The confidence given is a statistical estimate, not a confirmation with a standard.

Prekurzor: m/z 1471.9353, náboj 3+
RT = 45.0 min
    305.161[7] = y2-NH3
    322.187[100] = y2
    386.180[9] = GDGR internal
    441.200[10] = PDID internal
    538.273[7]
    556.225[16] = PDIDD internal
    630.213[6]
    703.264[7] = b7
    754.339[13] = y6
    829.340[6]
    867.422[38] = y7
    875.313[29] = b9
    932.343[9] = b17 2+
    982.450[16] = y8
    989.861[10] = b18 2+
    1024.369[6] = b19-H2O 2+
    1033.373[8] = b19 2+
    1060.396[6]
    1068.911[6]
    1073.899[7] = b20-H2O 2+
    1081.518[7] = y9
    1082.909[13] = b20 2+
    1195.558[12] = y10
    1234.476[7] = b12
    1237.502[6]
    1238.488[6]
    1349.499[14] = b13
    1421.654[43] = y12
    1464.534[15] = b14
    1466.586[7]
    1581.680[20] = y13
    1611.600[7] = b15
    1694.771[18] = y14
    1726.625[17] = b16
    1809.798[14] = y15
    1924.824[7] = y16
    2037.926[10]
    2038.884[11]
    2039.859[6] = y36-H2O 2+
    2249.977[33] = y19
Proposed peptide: DSDGDGRGDAC(cam)KDDFDHDSVPDIDDIC(cam)PENVDISETDFR [very strong, 99%]
Mods: carbamidomethylation on C11 and carbamidomethylation on C27
Error: +0.2 ppm
Explained intensity: 88%
Organism: Homo sapiens
Measured neutral mass: 4412.784 Da
Order not fixed by the main ion series: D1-R7, G8-D9, A10-K12, P21-I23, P28-E29, S34-D37, F38-R39

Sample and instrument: Species: Homo sapiens. The study profiles the proteome of extracellular vesicles (exosomes) released by four Merkel cell carcinoma cell lines, to find vesicle proteins shared across lines and linked to motility, metastasis and tumour progression. Vesicles from each cell line were analysed in a single initial run and in two further triplicate series. Conditions of this sample: health: Merkel cell carcinoma; material: extracellular vesicles (exosomes) from cell culture; strain: MCC13. Protease used: trypsin. Method used for fragmentation: HCD.